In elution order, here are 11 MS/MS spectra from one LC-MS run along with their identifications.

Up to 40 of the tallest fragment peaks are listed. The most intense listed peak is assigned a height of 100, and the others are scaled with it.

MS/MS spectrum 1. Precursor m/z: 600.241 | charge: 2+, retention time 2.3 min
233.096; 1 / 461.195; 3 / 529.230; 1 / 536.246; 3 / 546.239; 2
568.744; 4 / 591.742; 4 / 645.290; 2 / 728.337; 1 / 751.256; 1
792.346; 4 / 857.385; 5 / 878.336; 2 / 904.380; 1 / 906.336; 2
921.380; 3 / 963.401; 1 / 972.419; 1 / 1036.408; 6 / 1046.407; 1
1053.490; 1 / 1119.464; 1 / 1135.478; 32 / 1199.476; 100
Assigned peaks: {"1199.476": "prec", "1036.408": "y8", "857.385": "y7-CH4SO", "792.346": "y6", "461.195": "y7 2+", "921.380": "y7", "546.239": "y4", "878.336": "a7", "645.290": "y5", "906.336": "b7", "751.256": "b6-H2O", "728.337": "y6-CH4SO"}
ID: YDEM[Oxidation]VDHM[Oxidation]K
Chance of being right: 90%
Lower-ranked matches: none in contention

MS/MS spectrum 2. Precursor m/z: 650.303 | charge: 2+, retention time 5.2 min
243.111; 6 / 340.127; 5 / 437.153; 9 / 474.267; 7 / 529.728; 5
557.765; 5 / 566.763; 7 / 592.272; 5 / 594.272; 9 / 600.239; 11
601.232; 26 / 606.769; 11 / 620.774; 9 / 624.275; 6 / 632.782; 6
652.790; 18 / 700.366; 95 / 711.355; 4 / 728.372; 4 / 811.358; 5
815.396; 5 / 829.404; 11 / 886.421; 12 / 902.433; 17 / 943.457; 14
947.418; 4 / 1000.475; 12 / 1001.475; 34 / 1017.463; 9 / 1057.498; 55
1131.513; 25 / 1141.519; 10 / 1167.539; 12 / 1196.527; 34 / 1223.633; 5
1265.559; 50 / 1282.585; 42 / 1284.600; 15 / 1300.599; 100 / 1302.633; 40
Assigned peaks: {"700.366": "y6", "1057.498": "y11", "943.457": "y9", "886.421": "y8", "1167.539": "y12-H2O", "1000.475": "y10", "600.239": "b7", "829.404": "y7", "474.267": "y4", "243.111": "b2", "340.127": "b4-NH3"}
ID: NQGGGGEPEGELR
Chance of being right: 99%
Lower-ranked matches: none in contention

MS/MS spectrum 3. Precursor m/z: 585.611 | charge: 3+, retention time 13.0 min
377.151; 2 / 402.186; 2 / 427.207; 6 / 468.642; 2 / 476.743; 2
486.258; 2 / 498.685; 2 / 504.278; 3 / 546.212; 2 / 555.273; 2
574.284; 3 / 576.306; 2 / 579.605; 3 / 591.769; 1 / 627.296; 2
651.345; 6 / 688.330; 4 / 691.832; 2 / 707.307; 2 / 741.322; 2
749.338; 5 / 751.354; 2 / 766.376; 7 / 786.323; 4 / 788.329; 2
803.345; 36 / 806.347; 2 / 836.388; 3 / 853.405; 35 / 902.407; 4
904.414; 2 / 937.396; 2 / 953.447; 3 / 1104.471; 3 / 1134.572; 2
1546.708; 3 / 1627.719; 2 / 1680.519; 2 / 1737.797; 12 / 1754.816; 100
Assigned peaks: {"1754.816": "prec", "803.345": "b7", "853.405": "y7", "766.376": "y6", "651.345": "y5", "427.207": "y7 2+", "749.338": "y13 2+", "786.323": "b7-NH3", "902.407": "b8", "836.388": "y7-NH3", "504.278": "y4", "1104.471": "b10", "579.605": "prec-H2O 3+", "555.273": "b5-H2O", "691.832": "y12 2+", "476.743": "y8 2+", "486.258": "b4", "591.769": "y10 2+"}
ID: KEDISDDVSDFNDKK
Chance of being right: 99%
Lower-ranked matches: none in contention

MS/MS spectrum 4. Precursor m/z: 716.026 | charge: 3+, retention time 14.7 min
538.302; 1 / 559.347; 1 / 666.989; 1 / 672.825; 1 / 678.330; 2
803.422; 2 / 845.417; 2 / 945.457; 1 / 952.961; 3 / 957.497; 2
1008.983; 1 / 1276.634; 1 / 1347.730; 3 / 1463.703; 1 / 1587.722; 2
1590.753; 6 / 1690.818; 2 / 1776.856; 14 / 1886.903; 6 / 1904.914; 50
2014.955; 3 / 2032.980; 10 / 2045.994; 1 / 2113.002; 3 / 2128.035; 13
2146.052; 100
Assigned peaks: {"2146.052": "prec", "1904.914": "y17", "1776.856": "y16", "2032.980": "y18", "1886.903": "y17-H2O", "1590.753": "y14", "2014.955": "y18-H2O", "952.961": "y17 2+", "1587.722": "b14", "845.417": "y15 2+", "803.422": "y7", "678.330": "y18 3+", "538.302": "b5-H2O", "1276.634": "y11", "559.347": "y5"}
ID: IQQSVQDASKEEEDTPLTK
Chance of being right: 90%
Lower-ranked matches: none in contention

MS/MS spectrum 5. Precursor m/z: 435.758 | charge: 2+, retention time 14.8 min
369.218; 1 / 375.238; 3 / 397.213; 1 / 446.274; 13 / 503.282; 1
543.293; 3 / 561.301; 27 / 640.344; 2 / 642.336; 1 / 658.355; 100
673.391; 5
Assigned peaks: {"658.355": "y6", "561.301": "y5", "446.274": "y4", "375.238": "y3", "543.293": "y5-H2O", "640.344": "y6-H2O"}
ID: VIPDAISR
Chance of being right: 99%
Lower-ranked matches: none in contention

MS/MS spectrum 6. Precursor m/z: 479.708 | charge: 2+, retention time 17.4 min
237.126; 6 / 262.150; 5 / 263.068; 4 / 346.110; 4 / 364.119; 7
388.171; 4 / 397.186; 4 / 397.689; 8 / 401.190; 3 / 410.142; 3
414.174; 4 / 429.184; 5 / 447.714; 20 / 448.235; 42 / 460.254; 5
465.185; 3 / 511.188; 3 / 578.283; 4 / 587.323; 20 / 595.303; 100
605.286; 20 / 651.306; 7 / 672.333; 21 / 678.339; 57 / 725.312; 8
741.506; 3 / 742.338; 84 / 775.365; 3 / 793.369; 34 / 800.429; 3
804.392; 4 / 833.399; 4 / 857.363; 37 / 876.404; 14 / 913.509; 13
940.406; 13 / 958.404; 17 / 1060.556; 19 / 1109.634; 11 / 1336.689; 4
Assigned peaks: {"595.303": "y4", "742.338": "y5", "678.339": "y5-CH4SO", "448.235": "y3", "857.363": "y6", "793.369": "y6-CH4SO", "447.714": "prec-CH4SO 2+", "725.312": "y5-NH3", "364.119": "b3", "429.184": "y6 2+", "262.150": "y2", "346.110": "b3-H2O", "397.186": "y6-CH4SO 2+", "578.283": "y4-NH3", "410.142": "internal DM[Oxidation]F", "511.188": "b4"}
ID: TDM[Oxidation]FWSR
Chance of being right: 99%
Lower-ranked matches: none in contention

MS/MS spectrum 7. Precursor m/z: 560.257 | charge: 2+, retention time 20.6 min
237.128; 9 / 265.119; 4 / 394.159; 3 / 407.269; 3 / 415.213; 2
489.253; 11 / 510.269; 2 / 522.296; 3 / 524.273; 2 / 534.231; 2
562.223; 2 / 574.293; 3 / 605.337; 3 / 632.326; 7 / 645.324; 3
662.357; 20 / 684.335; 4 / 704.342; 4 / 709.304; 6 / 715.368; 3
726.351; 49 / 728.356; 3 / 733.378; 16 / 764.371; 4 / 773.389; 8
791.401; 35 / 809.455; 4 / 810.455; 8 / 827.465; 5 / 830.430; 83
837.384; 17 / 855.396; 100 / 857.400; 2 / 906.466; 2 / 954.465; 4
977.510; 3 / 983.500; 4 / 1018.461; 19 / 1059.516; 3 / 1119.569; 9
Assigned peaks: {"855.396": "y7", "726.351": "y6", "791.401": "y7-CH4SO", "662.357": "y6-CH4SO", "1018.461": "y8", "837.384": "y7-H2O", "237.128": "a2", "954.465": "y8-CH4SO", "265.119": "b2", "407.269": "y3", "605.337": "y5-CH4SO", "522.296": "y4", "394.159": "b3"}
ID: TYEGM[Oxidation]DLFK
Chance of being right: 99%
Lower-ranked matches: none in contention

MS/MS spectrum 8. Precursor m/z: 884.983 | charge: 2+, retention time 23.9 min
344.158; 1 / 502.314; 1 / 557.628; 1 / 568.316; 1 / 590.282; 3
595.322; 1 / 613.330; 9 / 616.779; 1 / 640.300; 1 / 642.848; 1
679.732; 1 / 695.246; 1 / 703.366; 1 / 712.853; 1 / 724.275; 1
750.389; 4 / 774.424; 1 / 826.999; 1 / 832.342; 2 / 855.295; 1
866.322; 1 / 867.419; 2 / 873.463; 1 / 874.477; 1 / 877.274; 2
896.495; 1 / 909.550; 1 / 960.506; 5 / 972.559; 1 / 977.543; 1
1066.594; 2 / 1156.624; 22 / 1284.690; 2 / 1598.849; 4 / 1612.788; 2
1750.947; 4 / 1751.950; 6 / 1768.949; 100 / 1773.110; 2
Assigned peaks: {"1768.949": "prec", "1156.624": "y11", "613.330": "b6", "960.506": "y9", "750.389": "y14 2+", "1598.849": "y15", "590.282": "y5", "1284.690": "y12", "1066.594": "b11", "896.495": "b9", "344.158": "internal SQQ", "595.322": "b6-H2O", "642.848": "y12 2+", "977.543": "b10-H2O", "703.366": "y6", "873.463": "y8"}
ID: VAVSQQPVSVAIEADQK
Chance of being right: 99%
Lower-ranked matches: none in contention

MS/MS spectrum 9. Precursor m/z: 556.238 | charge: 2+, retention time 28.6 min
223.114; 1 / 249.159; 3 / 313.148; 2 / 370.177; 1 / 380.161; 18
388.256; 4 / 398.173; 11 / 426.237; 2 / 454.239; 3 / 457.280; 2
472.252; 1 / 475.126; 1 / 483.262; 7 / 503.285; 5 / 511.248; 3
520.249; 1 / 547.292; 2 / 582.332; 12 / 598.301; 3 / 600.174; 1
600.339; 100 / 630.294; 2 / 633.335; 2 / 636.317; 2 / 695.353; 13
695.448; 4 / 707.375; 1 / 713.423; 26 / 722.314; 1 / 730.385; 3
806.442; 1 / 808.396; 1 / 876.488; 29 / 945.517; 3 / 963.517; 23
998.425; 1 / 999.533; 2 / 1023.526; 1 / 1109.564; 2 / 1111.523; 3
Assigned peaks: {"695.353": "y5", "598.301": "y4"}
ID: DDDAPFEFR
Chance of being right: 90%
Lower-ranked matches: none in contention

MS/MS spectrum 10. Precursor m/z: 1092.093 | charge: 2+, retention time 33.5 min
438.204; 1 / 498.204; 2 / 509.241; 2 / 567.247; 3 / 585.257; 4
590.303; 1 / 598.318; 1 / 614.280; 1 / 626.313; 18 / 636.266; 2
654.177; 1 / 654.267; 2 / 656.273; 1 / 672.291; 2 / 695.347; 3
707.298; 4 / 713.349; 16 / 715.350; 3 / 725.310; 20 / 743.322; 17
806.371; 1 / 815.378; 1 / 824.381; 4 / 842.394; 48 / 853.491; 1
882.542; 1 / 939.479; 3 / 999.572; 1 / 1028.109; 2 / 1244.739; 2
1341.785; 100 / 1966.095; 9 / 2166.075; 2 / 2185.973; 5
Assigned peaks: {"1341.785": "y13", "842.394": "b9", "725.310": "b8-H2O", "743.322": "b8", "824.381": "b9-H2O", "585.257": "b6", "567.247": "b6-H2O", "654.267": "b7-H2O", "672.291": "b7", "1244.739": "y12", "882.542": "y8"}
ID: [Acetyl]-SSPPSSSAVPPPPAPVTLEPVK
Chance of being right: 90%
Lower-ranked matches: none in contention

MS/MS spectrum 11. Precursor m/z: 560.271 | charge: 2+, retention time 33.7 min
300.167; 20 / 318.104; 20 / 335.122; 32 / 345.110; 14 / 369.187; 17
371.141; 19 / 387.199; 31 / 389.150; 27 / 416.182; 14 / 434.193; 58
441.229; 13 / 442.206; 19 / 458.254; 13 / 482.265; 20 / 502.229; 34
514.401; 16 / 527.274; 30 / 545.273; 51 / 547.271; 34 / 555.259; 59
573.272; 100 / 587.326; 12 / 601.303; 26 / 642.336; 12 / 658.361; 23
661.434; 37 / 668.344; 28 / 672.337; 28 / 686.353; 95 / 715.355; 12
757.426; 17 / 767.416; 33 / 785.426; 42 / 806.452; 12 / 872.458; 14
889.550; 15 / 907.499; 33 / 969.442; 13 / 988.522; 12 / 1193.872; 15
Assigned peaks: {"573.272": "b5", "686.353": "b6", "555.259": "b5-H2O", "434.193": "y4", "545.273": "a5", "785.426": "b7", "547.271": "y5", "767.416": "b7-H2O", "335.122": "y3", "668.344": "b6-H2O", "389.150": "internal DSW", "658.361": "a6", "371.141": "internal DSW-H2O", "757.426": "a7", "416.182": "y4-H2O", "872.458": "b8"}
ID: ALDSWIVSDN
Chance of being right: 90%
Lower-ranked matches: none in contention

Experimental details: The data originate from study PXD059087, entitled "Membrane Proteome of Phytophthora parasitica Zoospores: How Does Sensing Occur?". The sample was sourced from Phytophthora nicotianae. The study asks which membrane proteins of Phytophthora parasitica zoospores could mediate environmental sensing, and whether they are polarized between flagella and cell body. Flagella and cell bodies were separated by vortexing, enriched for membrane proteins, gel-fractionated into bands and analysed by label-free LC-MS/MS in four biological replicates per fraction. The sample: material: zoospore flagella membrane fraction; time: zoospore stage; medium: V8 liquid medium, then 2% water agar for 7 days, zoospores released in water; extract: membrane-enriched (Mem-PER), SDS-PAGE gel band in-gel tryptic digest. Protease: trypsin. The peptides were measured on timsTOF Pro.